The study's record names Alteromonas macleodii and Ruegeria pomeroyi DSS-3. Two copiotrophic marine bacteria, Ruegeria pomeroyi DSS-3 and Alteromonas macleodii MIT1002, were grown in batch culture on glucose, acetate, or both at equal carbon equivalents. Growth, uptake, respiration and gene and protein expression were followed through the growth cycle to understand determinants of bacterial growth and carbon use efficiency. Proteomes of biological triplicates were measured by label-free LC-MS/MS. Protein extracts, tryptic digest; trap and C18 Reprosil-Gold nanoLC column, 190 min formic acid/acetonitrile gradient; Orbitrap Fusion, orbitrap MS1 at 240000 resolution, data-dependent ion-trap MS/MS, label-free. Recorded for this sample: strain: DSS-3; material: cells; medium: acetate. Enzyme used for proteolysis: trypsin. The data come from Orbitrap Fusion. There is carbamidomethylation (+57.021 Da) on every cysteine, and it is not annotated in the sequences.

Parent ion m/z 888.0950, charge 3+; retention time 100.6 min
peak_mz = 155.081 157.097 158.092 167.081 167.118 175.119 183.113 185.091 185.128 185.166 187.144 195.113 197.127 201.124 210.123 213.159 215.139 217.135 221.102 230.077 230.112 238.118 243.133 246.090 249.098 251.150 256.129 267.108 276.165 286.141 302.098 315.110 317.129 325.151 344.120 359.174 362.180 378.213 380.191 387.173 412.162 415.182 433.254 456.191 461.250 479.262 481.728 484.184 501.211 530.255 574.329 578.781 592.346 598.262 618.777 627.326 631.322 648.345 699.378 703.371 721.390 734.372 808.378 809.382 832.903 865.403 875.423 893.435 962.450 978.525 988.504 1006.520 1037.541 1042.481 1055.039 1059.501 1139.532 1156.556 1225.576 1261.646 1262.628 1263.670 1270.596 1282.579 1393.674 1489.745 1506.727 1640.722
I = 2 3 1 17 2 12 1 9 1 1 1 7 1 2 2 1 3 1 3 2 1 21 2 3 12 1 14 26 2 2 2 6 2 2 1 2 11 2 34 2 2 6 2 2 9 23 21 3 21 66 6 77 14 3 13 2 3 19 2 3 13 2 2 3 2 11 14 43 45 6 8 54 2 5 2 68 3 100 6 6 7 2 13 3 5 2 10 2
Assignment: EHIVLEGDIPSAMNPPPGCPFQTR
Posterior probability: 99%
Could also be: none close
Formula: C116H180N32O36S2; Theoretical neutral mass: 2661.2679 Da; Backbone bonds with an ion: 17 of 23; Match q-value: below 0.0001; Observed mass: 2661.263 Da; Order not shown by the fragments: E1-H2, G7-D8, P10-A12, P20-Q22
Fragment ions:
175.119  y1
276.165  y2
648.345  y5
808.378  y6
865.403  y7
962.450  y8
481.728  y8^2
1059.501  y9
530.255  y9^2
1156.556  y10
578.781  y10^2
1270.596  y11
267.108  b2
380.191  b3
479.262  b4
592.346  b5
721.390  b6
893.435  b8
1006.520  b9
1261.646  b12
631.322  b12^2
1506.727  b14
158.092  y1-17
1042.481  y9-17
1139.532  y10-17
249.098  b2-18
362.180  b3-18
461.250  b4-18
574.329  b5-18
703.371  b6-18
875.423  b8-18
988.504  b9-18
978.525  a9
155.081  internal PG
157.097  internal PS-28
167.081  internal PS-18
167.118  internal PP-28
185.091  internal PS
185.166  internal IV-28
195.113  internal PP
213.159  internal IV
215.139  internal LE-28
230.112  internal QT
238.118  internal PSA-18
243.133  internal LE
246.090  internal MN
251.150  internal HI
256.129  internal PSA
286.141  internal GDI
302.098  internal EGD
315.110  internal PGC
317.129  internal AMN
412.162  internal PPGC
415.182  internal LEGD
501.211  internal PSAMN
598.262  internal PSAMNP